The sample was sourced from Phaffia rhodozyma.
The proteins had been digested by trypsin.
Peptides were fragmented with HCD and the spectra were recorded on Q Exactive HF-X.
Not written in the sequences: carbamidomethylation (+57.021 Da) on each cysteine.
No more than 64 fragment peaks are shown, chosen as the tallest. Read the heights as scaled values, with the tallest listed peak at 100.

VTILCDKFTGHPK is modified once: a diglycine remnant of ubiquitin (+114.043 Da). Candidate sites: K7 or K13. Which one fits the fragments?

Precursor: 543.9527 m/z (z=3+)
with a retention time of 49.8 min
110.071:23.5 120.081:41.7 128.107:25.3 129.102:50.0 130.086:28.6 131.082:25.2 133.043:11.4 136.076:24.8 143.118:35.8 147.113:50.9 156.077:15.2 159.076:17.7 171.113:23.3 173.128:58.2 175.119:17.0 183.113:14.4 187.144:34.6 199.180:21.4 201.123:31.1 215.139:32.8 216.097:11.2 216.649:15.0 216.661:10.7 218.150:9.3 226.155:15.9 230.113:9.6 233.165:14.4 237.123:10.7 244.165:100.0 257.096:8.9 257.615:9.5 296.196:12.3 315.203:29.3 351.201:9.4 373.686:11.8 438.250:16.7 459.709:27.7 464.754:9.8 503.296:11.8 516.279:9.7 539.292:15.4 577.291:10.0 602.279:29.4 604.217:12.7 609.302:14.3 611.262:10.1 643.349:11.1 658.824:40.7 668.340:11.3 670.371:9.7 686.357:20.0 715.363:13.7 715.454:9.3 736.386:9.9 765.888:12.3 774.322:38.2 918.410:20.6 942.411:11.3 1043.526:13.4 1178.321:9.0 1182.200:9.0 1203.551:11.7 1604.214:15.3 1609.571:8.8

The position is K7, as in VTILCDK[+114.0429]FTGHPK. Take y1 at 147.113, y2 at 244.165 and y6 at 686.357: this evidence fits K7 and not K13.

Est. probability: 99%
Fragment annotation: 244.165 y2 | 173.128 a2 | 147.113 y1 | 129.102 y1-H2O | 120.081 Imm-F | 658.824 y10^2 | 187.144 int TI-CO | 215.139 int TI | 201.123 b2 | 602.279 y9^2 | 130.086 y1-NH3 | 131.082 int TG-CO | 110.071 Imm-H | 686.357 y6 | 159.076 int TG | 438.250 y4 | 226.155 y2-H2O | 539.292 y5 | 183.113 b2-H2O | 715.363 y11^2 | 1043.526 y8 | 296.196 b3-H2O | 765.888 y12^2 | 1203.551 y9 | 133.043 Imm-C(cam) | 464.754 y7^2